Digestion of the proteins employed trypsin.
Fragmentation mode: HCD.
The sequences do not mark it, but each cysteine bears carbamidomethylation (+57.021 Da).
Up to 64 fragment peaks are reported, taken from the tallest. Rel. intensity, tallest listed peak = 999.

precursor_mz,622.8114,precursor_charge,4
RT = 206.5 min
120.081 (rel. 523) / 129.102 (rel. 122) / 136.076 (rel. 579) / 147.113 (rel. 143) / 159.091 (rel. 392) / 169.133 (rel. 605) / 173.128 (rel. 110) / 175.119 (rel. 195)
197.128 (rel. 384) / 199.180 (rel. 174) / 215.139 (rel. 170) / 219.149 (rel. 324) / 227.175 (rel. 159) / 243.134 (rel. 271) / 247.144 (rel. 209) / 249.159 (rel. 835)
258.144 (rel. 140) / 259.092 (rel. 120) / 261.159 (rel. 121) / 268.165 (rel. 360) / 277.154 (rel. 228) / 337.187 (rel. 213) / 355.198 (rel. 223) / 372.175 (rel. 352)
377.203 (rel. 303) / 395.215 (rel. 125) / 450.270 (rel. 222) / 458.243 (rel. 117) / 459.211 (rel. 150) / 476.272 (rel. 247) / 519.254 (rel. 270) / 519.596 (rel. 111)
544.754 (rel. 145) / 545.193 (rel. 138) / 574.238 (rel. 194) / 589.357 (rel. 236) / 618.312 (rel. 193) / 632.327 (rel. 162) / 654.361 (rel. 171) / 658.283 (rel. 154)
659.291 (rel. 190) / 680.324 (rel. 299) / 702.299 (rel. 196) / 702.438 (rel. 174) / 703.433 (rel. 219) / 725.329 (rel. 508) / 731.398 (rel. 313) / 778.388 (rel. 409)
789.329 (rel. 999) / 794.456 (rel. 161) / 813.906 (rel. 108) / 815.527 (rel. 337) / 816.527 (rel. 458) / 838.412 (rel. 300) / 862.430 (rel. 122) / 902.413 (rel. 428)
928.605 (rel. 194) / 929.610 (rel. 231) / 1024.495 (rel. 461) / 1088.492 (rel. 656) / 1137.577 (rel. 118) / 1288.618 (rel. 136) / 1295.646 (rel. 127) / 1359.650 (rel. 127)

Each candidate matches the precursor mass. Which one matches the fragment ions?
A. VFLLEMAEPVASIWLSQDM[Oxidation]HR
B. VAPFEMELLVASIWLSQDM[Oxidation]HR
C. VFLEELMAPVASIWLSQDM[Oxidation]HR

Choice C (VFLEELMAPVASIWLSQDM[Oxidation]HR). For the b and y ions, the match counts are 14 for A, 12 for B and 18 for C.

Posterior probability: 0.99
Interpreted peaks: y6 (789.33) | y8 (1088.49) | Imm-F (120.08) | y6-CH4SO (725.33) | y8-CH4SO (1024.50) | y7 (902.41) | y13++ (778.39) | Imm-W (159.09) | int APV (268.17) | int LEE (372.18) | a2 (219.15) | b6 (731.40) | y7-CH4SO (838.41) | y11++ (680.32) | y13+++ (519.25) | int PVAS (355.20) | b2 (247.14) | y5 (702.30) | y1 (175.12) | y4 (574.24) | b5 (618.31) | int PVASIW (654.36) | y3 (459.21) | y8++ (544.75) | int VAS (258.14) | y10 (1288.62) | y11-CH4SO (1295.65) | y11 (1359.65) | y3-CH4SO (395.22) | b7 (862.43) | y9-CH4SO (1137.58) | int ASIW (458.24) | y14++ (813.91)
Probably co-isolated: YIPDAM[Oxidation]NLILLLVTEK (3+, m/z 621.35): y1 (147.11) | b2 (277.15) | y3 (377.20) | y4 (476.27) | y5 (589.36) | y6 (702.44) | y7 (815.53) | y8 (928.61)